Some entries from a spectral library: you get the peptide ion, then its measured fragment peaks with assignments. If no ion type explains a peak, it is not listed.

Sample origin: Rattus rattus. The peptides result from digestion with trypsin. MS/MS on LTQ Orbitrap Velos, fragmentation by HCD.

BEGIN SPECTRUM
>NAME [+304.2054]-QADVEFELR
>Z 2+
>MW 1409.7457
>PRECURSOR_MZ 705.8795
102.0550,0.19 = imm. E
112.0869,0.13 = imm. R-NH3
158.0923,0.45 = y1-NH3
175.1189,1.00 = y1
271.1763,0.21 = y2-NH3
288.2029,0.50 = y2
433.2679,0.24 = b1
564.3162,0.10 = y4
619.3325,0.25 = b3
792.4257,0.08 = y6
END SPECTRUM
Probability: 99%

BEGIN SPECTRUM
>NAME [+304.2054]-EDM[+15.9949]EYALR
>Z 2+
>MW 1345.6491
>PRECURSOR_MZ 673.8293
136.0758,0.21 = imm. Y
158.0925,0.10 = y1-NH3
175.1192,0.61 = y1
271.1770,0.11 = y2-NH3
434.2526,0.30 = b1
522.3038,0.30 = y4
549.2795,0.38 = b2
632.3171,0.09 = b3-CH4SO
633.3314,0.12 = y5-H2O
641.8310,1.00 = parent-CH4SO(2+)
651.3489,0.11 = y5
734.3841,0.63 = y6-CH4SO
761.3590,0.25 = b4-CH4SO
825.3560,0.09 = b4
849.4120,0.25 = y7-CH4SO
924.4236,0.15 = b5-CH4SO
995.4601,0.16 = b6-CH4SO
END SPECTRUM
Probability: 99%

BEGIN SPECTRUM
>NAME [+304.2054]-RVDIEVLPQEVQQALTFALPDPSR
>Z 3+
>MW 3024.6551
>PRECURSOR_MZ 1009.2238
101.0710,0.05 = imm. Q
175.1189,0.20 = y1
198.1236,0.06 = internal PQ-CO
226.1184,0.34 = internal PQ
240.0978,0.06 = internal QE-H2O
258.1085,0.06 = internal QE
338.2067,0.15 = b3(2+)
341.1933,0.08 = y3-H2O
342.1765,0.13 = y3-NH3
355.1614,0.36 = internal PQE
359.2036,1.00 = y3
454.2292,0.09 = internal PQEV
459.2698,0.35 = b5(2+)
461.3094,0.04 = b1
508.8044,0.24 = b6(2+)
554.2566,0.05 = y5-NH3
565.3461,0.11 = b7(2+)
571.2834,0.12 = y5
582.2871,0.04 = internal PQEVQ
675.4047,0.19 = b3
684.3674,0.04 = y6
742.4227,0.05 = b10(2+)
755.4048,0.06 = y7
889.5401,0.08 = a5
900.5074,0.04 = b5-NH3
902.4745,0.05 = y8
917.5325,0.37 = b5
988.6066,0.10 = a6
1003.5214,0.07 = y9
1016.6005,0.22 = b6
1101.6898,0.22 = a7
1116.6039,0.05 = y10
1129.6857,0.28 = b7
1187.6376,0.04 = y11
END SPECTRUM
Probability: 99%

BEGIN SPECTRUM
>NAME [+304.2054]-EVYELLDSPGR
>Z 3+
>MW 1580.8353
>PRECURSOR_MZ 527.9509
102.0550,0.14 = imm. E
136.0756,0.80 = imm. Y
158.0925,0.07 = y1-NH3
175.1190,0.20 = y1
232.1405,0.04 = y2
265.1178,0.04 = internal YE-CO
293.1130,0.08 = internal YE
312.1667,0.16 = y3-NH3
329.1933,0.15 = y3
398.2142,0.22 = y4-H2O
406.2563,0.06 = a1
416.2251,0.40 = y4
434.2520,1.00 = b1
505.3256,0.16 = a2
513.2418,0.25 = y5-H2O
531.2523,0.19 = y5
533.3203,0.59 = b2
626.3244,0.11 = y6-H2O
644.3370,0.12 = y6
668.3892,0.09 = a3
696.3833,0.23 = b3
739.4113,0.05 = y7-H2O
757.4186,0.05 = y7
797.4340,0.05 = a4
825.4272,0.23 = b4
938.5150,0.04 = b5
END SPECTRUM
Probability: 99%

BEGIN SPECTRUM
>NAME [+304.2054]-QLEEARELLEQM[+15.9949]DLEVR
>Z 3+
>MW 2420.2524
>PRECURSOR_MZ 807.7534
102.0549,0.11 = imm. E
112.0869,0.07 = imm. R-NH3
158.0921,0.16 = y1-NH3
175.1189,0.66 = y1
215.1386,0.07 = internal LE-CO
243.1337,0.15 = internal LE
257.1607,0.18 = y2-NH3
274.1871,1.00 = y2
405.2723,0.07 = a1
433.2683,0.48 = b1
516.3141,0.58 = y4
546.3514,0.13 = b2
580.8116,0.08 = b7(2+)
631.3412,0.13 = y5
637.3562,0.09 = b8(2+)
675.3941,0.12 = b3
693.8966,0.09 = b9(2+)
714.3788,0.07 = y6-CH4SO
758.4186,0.18 = b10(2+)
804.4389,0.13 = b4
842.4394,0.16 = y7-CH4SO
971.4789,0.13 = y8-CH4SO
1084.5638,0.13 = y9-CH4SO
END SPECTRUM
Probability: 99%